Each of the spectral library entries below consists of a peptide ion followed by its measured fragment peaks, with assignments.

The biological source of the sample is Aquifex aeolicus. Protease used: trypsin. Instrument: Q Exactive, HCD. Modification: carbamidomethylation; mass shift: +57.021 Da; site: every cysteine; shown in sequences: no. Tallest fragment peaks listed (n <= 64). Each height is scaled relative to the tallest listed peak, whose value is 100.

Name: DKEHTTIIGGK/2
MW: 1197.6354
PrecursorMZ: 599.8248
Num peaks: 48
175.119 9
186.123 11 y2-H2O
204.135 31 y2
209.092 14
226.118 43 b2-H2O
240.133 6
243.144 5 y3-H2O
244.129 26 b2
261.156 100 y3
267.109 9 internal EH
286.141 9
355.161 25 b3-H2O
373.171 34 b3
374.239 42 y4
404.737 13 y8-H2O^2
413.744 19 y8^2
460.755 8
469.260 19 y9-H2O^2
478.270 14 y9^2
482.235 13 a4
487.324 17 y5
510.230 20 b4
533.309 8 y10-H2O^2
533.473 6
533.798 9 y10-NH3^2
537.359 7
542.313 66 y10^2
581.384 21
582.228 11
582.371 25
588.374 25 y6
590.820 77 prec-H2O^2
591.814 15
611.279 12 b5
689.419 56 y7
694.305 8
695.377 8
798.394 7
807.400 16 b7-H2O
808.469 9 y8-H2O
825.412 23 b7
826.479 85 y8
920.480 16 b8-H2O
937.511 10 y9-H2O
938.498 25 b8
955.519 56 y9
995.520 12 b9
1052.542 12 b10
Match probability: 99%